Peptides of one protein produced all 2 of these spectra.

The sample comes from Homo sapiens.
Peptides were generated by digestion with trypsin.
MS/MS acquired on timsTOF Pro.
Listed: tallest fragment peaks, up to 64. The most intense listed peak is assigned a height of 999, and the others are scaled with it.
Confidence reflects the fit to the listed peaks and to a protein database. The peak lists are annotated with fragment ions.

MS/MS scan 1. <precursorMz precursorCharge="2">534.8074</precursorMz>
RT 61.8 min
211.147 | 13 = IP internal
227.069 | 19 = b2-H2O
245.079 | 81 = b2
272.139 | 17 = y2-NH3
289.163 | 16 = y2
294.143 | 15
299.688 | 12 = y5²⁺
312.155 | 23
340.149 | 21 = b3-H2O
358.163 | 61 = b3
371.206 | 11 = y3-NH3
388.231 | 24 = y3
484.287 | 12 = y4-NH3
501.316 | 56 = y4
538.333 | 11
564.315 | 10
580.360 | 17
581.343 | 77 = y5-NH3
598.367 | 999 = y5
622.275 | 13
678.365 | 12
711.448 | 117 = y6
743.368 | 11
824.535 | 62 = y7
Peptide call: EDLIPLVNR
Est. probability: 99%

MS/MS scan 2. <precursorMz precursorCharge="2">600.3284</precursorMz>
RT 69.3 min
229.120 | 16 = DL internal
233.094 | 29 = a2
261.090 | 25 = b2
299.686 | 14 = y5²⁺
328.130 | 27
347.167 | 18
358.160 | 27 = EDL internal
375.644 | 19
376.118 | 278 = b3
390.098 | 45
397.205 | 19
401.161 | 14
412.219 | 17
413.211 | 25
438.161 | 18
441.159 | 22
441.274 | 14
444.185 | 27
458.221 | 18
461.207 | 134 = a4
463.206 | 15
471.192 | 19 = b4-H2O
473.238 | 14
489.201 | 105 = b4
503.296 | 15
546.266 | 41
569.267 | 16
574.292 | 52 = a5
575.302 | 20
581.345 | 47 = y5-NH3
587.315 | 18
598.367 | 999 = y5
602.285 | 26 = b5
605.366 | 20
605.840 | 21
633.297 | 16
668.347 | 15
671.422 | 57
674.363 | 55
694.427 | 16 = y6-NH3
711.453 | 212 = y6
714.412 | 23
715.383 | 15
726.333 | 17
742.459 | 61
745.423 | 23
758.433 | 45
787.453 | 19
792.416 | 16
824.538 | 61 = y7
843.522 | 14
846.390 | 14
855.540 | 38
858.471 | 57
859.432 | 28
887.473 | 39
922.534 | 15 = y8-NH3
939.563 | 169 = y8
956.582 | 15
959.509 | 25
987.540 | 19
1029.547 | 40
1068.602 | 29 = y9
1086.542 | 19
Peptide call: MEDLIPLVNR
Est. probability: 99%

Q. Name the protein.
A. Dynamin-1 (DNM1, Q05193).

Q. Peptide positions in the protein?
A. MEDLIPLVNR (6-15), EDLIPLVNR (7-15).

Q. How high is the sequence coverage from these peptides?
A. They cover 10 of 864 residues (1%).